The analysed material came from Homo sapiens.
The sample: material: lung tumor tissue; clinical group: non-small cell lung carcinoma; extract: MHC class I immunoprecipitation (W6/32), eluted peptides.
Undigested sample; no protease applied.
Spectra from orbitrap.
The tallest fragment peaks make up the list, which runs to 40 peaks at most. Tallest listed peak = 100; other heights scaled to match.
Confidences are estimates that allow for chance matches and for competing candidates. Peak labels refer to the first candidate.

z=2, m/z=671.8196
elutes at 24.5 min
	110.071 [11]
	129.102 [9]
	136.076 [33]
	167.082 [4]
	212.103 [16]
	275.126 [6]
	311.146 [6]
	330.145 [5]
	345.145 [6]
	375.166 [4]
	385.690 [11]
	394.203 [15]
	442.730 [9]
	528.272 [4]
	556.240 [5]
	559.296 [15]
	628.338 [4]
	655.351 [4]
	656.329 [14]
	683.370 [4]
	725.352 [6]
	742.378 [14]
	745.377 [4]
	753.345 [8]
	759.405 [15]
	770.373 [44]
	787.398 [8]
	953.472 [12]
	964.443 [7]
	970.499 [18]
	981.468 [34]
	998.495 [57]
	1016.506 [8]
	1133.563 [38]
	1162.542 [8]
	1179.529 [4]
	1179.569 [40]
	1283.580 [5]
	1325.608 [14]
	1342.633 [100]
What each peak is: 136.076: imm. Y; 345.145: y2; 375.166: int. PNY; 385.690: b6-17(2+); 394.203: b6(2+); 442.730: b7(2+); 528.272: b4-17; 556.240: y4; 655.351: b5-18; 656.329: b5-17; 759.405: a6; 770.373: b6-17; 787.398: b6; 970.499: a8; 981.468: b8-17; 998.495: b8; 1342.633: parent
Candidate peptides:
1. RRMTQNPNYY (90%)
Modified residues: none; Molecular formula: C57H87N19O17S; Theoretical neutral mass: 1341.6248 Da; Mass error: -0.1 ppm; Bonds covered: 3 of 9; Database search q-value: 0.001; Taxon: Homo sapiens; Measured neutral mass: 1341.625 Da; Residues the ladder does not order: R1-N6